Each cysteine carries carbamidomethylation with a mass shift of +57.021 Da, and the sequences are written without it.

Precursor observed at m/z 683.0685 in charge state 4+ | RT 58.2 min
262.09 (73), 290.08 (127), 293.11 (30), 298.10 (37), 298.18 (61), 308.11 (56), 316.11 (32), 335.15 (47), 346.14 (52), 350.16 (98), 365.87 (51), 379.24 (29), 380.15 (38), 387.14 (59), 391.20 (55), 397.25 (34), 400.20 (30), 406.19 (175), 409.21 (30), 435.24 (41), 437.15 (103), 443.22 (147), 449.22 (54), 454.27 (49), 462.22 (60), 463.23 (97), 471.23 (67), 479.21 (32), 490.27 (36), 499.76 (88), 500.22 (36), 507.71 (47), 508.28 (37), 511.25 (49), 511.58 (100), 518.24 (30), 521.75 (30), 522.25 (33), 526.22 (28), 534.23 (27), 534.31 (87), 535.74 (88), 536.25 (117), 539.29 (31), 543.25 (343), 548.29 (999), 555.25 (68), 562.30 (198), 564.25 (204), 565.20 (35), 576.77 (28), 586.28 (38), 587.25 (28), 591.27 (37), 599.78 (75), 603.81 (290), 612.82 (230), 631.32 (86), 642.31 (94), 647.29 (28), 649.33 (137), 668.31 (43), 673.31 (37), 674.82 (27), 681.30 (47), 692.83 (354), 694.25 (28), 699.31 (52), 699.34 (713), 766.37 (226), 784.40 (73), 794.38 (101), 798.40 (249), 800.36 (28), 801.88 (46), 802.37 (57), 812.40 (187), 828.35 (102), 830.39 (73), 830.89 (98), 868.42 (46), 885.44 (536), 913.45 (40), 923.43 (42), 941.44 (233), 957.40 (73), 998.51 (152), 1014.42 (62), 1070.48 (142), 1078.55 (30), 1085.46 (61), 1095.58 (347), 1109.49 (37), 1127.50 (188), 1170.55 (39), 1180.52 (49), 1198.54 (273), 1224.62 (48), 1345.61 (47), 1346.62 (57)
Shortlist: {"LPDHVSYEEGAFCEPLSVGVHACR": 0.99}
PTMs: only the fixed ones; Bonds covered: 19 of 23; Neutral mass: 2728.245 Da
Annotation:
internal CE-CO 262.09
internal CE 290.08
internal YE 293.11
internal EEG-H2O 298.10
a3 298.18
internal FC 308.11
internal EEG 316.11
y2 335.15
y10+++ 365.87
internal CEP 387.14
internal PLSV 397.25
y3 406.19
internal FCE 437.15
y8++ 443.22
internal PDHV 449.22
internal PLSVG 454.27
y12+++ 462.22
b4 463.23
b8++ 471.23
y9++ 499.76
internal CEPL 500.22
y13+++ 511.25
y4-NH3 526.22
a5 534.31
b9++ 535.74
internal PDHVS 536.25
y10-H2O++ 539.29
y4 543.25
y10++ 548.29
b10-H2O++ 555.25
b5 562.30
b10++ 564.25
b11++ 599.78
y11-H2O++ 603.81
y11++ 612.82
b6-H2O 631.32
y5 642.31
b6 649.33
b12++ 673.31
y12++ 692.83
internal PDHVSY 699.31
y6 699.34
y13++ 766.37
a7 784.40
b7-H2O 794.38
y7 798.40
y14++ 801.88
b7 812.40
y15++ 830.39
y15++ iso1 830.89
y8-NH3 868.42
y8 885.44
a8 913.45
b8-H2O 923.43
b8 941.44
y9 998.51
b9 1070.48
y10-NH3 1078.55
y10 1095.58
b10-H2O 1109.49
b10 1127.50
a11 1170.55
b11-H2O 1180.52
b11 1198.54
y11 1224.62
b12 1345.61
b12 iso1 1346.62

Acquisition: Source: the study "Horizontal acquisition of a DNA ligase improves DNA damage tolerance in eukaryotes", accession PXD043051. The sample was prepared from Adineta vaga. Sample details: material: whole animal soluble protein extract. Digestion was done with trypsin. For these measurements the instrument was timsTOF Pro.